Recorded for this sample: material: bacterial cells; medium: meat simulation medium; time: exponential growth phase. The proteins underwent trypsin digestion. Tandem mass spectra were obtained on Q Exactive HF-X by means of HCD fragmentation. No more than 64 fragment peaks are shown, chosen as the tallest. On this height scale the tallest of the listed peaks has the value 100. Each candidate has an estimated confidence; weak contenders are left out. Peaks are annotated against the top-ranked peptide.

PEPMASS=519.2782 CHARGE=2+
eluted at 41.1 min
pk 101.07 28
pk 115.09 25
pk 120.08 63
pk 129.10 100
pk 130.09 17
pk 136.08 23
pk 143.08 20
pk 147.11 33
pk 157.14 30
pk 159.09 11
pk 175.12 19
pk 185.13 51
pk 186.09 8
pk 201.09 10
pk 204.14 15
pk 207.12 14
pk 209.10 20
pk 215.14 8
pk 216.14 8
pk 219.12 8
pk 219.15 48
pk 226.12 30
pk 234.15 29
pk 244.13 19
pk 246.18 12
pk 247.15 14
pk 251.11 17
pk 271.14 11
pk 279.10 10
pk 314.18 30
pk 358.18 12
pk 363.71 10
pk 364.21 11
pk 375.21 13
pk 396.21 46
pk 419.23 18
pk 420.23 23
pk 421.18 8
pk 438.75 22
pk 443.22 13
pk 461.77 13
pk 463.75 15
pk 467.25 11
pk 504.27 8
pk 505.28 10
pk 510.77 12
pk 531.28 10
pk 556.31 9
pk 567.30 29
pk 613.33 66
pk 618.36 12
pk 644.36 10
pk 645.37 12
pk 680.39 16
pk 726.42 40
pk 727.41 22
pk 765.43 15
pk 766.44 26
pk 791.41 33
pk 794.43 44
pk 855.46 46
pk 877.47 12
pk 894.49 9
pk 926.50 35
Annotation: 147.11 = y(1), 234.15 = y(2), 420.23 = y(3), 567.30 = y(4), 680.39 = y(5), 794.43 = y(6), 461.77 = y(7)^2, 244.13 = b(2), 358.18 = b(3), 129.10 = y(1)-H2O, 130.09 = y(1)-NH3, 226.12 = b(2)-H2O, 216.14 = a(2), 510.77 = prec-NH3^2, 375.21 = int NIF, 120.08 = F immonium, 159.09 = W immonium
Best match: DKNIFWSK, probability 90%
Explained intensity: 33%
Cleavages seen: 7 of 7
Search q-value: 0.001
Protein match: Putative phosphatidylglycerol lysyltransferase (BTBSAS_260009, A0A1D2JS79)
Protein's organism: Brochothrix thermosphacta
Precursor neutral mass: 1036.542 Da